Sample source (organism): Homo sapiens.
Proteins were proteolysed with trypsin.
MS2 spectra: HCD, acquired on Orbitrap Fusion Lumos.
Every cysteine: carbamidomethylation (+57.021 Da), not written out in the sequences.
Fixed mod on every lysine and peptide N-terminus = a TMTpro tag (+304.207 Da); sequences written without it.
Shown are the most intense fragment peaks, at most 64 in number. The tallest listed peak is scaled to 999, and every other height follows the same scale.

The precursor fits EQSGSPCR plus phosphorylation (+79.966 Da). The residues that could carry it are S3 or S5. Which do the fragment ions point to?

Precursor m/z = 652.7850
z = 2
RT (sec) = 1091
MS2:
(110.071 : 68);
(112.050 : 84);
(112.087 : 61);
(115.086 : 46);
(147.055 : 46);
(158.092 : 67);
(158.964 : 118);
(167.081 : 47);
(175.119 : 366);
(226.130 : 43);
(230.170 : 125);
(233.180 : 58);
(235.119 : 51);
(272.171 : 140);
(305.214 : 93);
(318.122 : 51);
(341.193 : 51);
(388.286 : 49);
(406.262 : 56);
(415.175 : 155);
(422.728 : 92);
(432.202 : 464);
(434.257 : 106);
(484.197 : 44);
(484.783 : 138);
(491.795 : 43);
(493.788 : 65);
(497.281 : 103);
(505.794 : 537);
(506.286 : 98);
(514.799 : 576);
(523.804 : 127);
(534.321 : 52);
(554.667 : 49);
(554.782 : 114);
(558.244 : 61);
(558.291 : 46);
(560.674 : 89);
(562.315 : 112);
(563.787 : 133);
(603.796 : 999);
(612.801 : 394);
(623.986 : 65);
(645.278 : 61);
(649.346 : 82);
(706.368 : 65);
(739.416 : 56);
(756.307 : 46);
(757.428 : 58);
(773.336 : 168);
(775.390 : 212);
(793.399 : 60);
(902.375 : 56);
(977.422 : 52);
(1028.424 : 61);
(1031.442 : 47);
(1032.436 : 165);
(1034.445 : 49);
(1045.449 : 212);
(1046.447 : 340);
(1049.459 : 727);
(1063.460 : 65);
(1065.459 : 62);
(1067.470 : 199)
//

The answer is S5, corresponding to EQSGS[Phospho]PCR. Ion evidence (b3 at 649.346 and b4 at 706.368) fits S5, not S3.

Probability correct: 99%
Peaks accounted for:
imm(R-NH3)	112.087
y1-NH3	158.092
y1	175.119
intact tag	305.214
y2-NH3	318.122
a1	406.262
y3-NH3	415.175
y3	432.202
b1	434.257
a2	534.321
y5-H3PO4	558.244
b2	562.315
precursor-H3PO4 2+	603.796
y6-H3PO4	645.278
b3	649.346
b4	706.368
y7-H3PO4	773.336
b5-H3PO4	775.390